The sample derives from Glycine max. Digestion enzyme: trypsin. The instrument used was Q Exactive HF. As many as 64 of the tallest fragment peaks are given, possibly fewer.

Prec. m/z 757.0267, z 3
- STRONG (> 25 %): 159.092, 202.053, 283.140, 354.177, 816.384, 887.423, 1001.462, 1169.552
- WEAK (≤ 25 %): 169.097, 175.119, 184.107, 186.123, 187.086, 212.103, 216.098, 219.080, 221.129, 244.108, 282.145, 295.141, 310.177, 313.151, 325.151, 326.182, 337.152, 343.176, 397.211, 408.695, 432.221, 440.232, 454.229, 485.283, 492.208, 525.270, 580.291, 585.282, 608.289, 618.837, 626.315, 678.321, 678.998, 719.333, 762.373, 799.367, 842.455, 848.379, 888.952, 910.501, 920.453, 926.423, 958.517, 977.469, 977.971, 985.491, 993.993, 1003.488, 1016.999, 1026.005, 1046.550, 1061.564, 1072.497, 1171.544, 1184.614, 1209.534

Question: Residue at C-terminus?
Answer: Lysine [K].

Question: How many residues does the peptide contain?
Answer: Number of residues: 21.

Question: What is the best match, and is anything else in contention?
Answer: AM[+15.9949]PNTLM[+15.9949]LRPADGNETAGSYK
Reliability: confident
Other candidates: nothing close

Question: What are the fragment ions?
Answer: 219.080 (b2), 310.177 (y2), 397.211 (y3), 454.229 (y4), 525.270 (y5), 626.315 (y6), 920.453 (y17^2+), 926.423 (y9), 977.469 (y18^2+), 993.993 (y19-CH4SO^2+), 1016.999 (y19-H2O^2+), 1026.005 (y19^2+), 1209.534 (y12)
Probable co-eluting peptide: VGWPANAPTGEQER, 2+, precursor 756.37. Ions: 175.119 (y1), 343.176 (b3), 432.221 (y3), 440.232 (b4), 719.333 (y6), 816.384 (y7), 887.423 (y8), 1001.462 (y9), 1072.497 (y10), 1169.552 (y11)